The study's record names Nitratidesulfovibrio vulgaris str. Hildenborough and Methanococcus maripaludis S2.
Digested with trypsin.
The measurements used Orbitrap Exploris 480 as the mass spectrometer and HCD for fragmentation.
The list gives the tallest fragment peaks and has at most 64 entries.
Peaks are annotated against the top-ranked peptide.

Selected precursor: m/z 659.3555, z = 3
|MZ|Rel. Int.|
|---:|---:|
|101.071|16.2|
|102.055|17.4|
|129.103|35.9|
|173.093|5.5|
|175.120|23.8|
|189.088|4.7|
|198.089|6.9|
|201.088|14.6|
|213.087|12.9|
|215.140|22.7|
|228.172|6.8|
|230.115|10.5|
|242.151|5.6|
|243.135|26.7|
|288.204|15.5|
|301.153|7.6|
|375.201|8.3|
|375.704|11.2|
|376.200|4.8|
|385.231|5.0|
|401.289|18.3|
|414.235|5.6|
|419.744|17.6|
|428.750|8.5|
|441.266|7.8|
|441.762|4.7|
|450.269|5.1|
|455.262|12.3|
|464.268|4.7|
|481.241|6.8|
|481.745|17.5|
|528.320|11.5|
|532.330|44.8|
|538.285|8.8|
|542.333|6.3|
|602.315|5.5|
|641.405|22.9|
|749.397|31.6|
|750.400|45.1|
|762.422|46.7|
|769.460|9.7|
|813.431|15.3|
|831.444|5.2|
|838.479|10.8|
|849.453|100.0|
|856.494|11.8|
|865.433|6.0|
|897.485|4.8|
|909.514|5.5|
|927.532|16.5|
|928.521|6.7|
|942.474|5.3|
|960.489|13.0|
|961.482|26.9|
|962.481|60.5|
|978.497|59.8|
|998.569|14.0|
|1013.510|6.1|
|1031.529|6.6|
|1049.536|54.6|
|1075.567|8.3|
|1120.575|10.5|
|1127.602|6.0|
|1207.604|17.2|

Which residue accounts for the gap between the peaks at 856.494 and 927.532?
Difference 71.038, in line with alanine (A) (residue mass 71.037).

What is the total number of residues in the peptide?
18 residues long.

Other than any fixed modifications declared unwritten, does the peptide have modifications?
No, none to report.

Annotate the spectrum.
175.12 → y1 +R
288.20 → y2 +L
401.29 → y3 +L
532.33 → y4 +M
762.42 → y6 +TE
849.45 → y7 +S
978.50 → y8 +E
1049.54 → y9 +A
1120.58 → y10 +A
1207.60 → y11 +S
228.17 → b2 +VK
528.32 → b5 +TQA
641.41 → b6 +I
769.46 → b7 +Q
385.23 → b7++
856.49 → b8 +S
428.75 → b8++
927.53 → b9 +A
464.27 → b9++
998.57 → b10 +A
1127.60 → b11 +E
831.44 → y7-H2O
960.49 → y8-H2O
481.24 → y8-NH3++
1031.53 → y9-H2O
838.48 → b8-H2O
419.74 → b8-H2O++
909.51 → b9-H2O
455.26 → b9-H2O++
173.09 → internal AE-CO
189.09 → internal ST
201.09 → internal AE
230.12 → internal TQ
242.15 → internal IQ
301.15 → internal TQA
414.24 → internal TQAI
101.07 → imm. Q
102.06 → imm. E

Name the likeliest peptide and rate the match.
VKTQAIQSAAESTEMLLR
Match confidence: 99%